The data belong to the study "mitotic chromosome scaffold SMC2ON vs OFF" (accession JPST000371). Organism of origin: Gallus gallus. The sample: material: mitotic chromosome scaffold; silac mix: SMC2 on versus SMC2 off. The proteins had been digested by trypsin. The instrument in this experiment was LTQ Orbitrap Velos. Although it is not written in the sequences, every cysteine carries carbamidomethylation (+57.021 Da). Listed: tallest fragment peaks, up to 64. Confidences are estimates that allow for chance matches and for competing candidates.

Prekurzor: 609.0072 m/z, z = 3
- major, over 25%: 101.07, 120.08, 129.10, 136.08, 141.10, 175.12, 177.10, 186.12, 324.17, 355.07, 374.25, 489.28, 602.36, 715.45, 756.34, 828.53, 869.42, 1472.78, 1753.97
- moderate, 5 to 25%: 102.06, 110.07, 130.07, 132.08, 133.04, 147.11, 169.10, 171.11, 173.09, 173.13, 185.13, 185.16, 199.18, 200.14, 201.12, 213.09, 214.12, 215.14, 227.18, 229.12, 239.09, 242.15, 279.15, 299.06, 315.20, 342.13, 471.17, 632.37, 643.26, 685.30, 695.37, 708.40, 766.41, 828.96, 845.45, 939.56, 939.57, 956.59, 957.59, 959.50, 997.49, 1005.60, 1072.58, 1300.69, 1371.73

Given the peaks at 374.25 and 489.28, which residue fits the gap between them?
The step is 115.03; aspartate (D) has residue mass 115.03 and matches it.

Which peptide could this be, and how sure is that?
APDEETLIQLLIDAKR - 0.99

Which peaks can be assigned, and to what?
y5 602.36
y15 1753.97
y6 715.45
y4 489.28
y7 828.53
y1 175.12
b8 869.42
immonium Q 101.07
b7 756.34
a2 141.10
y3 374.25
y8 956.59
b9 997.49
b2 169.10
immonium E 102.06
y14^2 828.96
int PDEE 471.17
int PDE 342.13
int PDEETL 685.30
y8-NH3 939.56
b6 643.26

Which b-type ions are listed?
b2, b6, b7, b8 and b9.

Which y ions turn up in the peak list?
y1, y3, y4, y5, y6, y7, y8, y14 and y15.